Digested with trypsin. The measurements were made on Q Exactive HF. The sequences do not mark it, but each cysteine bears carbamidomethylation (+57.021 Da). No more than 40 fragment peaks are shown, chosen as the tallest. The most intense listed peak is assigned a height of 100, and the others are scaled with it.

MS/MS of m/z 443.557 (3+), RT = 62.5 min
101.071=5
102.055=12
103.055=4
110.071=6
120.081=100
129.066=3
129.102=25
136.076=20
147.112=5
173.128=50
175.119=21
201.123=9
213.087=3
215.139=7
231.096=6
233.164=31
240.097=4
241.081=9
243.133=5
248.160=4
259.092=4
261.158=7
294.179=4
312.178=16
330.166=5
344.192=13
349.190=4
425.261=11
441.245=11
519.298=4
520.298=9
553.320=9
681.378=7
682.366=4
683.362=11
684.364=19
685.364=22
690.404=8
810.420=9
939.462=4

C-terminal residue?
R = arginine.

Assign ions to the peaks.
y1 (175.119); y2 (312.178); y3 (425.261); y4 (553.320); y5 (681.378); y6 (810.420); y7 (939.462); b2 (261.158); a2 (233.164); internal LE-CO (215.139); internal EE-CO (231.096); internal EE-H2O (241.081); internal LE (243.133); internal EE (259.092); Q immonium (101.071); E immonium (102.055); H immonium (110.071); F immonium (120.081)

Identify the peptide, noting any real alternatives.
FLEEEQQLHR
Est. probability: 99%